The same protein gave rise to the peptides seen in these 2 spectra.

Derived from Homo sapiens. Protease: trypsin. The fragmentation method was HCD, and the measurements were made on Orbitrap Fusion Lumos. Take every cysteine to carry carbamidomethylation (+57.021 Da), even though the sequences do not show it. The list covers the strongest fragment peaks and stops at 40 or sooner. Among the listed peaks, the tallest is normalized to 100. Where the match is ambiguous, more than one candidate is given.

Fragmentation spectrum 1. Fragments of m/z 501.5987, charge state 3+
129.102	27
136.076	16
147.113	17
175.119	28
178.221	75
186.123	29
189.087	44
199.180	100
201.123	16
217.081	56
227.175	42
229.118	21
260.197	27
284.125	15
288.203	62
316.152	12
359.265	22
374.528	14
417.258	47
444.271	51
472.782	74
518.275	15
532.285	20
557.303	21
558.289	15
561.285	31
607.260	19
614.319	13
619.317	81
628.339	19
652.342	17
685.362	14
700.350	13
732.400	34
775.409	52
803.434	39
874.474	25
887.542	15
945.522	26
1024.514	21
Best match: SEVELAAALSDK[+114.0429]R, probability 0.99
Fragment assignments: 175.119 y1, 417.258 y2, 532.285 y3, 619.317 y4, 732.400 y5, 803.434 y6, 874.474 y7, 945.522 y8, 217.081 b2, 316.152 b3, 700.350 b7, 189.087 a2, 558.289 internal-LSDK[+114.0429]

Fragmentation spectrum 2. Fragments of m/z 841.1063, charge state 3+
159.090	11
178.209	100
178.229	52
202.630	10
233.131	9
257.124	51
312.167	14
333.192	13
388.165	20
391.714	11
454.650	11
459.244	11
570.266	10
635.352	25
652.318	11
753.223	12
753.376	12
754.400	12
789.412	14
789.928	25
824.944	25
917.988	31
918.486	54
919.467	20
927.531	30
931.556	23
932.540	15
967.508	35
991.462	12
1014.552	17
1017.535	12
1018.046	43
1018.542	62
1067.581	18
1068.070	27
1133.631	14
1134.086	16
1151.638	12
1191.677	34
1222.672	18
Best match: AGQMVTVWAAGAGVAHSPPSTLVWK, probability 0.99
Fragment assignments: 333.192 y2, 927.531 y8, 1014.552 y9, 1151.638 y10, 1222.672 y11, 789.412 y16^2, 824.944 y17^2, 917.988 y18^2, 967.508 y19^2, 1018.046 y20^2, 1067.581 y21^2, 257.124 b3, 388.165 b4, 1133.631 y10-H2O, 570.266 b6-H2O, 159.090 imm W, 918.486 y18^2+i, 1018.542 y20^2+i

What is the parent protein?
Lamin-B2 (LMNB2, Q03252).

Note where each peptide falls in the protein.
SEVELAAALSDKR (159-171), AGQMVTVWAAGAGVAHSPPSTLVWK (525-549).

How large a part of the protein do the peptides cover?
They account for 38 of the protein's 620 residues (6%).